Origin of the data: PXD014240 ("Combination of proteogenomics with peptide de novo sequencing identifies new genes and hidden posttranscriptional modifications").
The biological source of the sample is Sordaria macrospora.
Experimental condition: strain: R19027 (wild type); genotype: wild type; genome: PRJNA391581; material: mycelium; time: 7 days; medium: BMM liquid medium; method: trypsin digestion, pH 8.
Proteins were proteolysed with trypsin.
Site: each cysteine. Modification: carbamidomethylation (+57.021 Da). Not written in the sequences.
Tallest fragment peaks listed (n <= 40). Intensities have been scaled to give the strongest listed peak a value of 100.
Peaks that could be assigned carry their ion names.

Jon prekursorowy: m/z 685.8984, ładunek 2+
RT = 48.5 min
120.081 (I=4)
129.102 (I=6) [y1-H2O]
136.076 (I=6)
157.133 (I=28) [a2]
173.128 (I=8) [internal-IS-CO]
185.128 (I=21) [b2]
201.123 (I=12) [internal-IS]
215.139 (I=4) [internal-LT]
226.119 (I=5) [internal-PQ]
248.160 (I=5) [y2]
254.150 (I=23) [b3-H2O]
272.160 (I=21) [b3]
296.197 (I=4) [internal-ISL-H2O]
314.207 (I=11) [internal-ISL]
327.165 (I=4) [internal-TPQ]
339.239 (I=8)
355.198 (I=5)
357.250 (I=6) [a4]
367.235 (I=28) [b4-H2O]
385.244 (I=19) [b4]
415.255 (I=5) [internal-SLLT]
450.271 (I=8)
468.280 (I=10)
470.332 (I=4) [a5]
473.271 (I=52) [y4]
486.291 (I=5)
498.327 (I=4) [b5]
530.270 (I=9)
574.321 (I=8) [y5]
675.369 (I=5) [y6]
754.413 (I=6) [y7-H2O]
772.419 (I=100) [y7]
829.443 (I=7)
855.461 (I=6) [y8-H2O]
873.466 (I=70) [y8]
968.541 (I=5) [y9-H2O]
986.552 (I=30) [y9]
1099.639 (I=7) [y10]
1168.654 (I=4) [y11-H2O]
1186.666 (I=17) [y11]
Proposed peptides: {"AISLLTPTTPQTK": "99%"}
Modifications: none
Monoisotopic mass: 1369.7817 Da
Precursor mass error: +0.4 ppm
Share of listed intensity explained: 89%
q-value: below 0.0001
Source protein: Uncharacterized protein (SMACR_02510, A0A8S8ZT48)
Residues: 156-168
Precursor neutral mass: 1369.782 Da
Stretches of unproven order: A1-I2, P10-Q11, T12-K13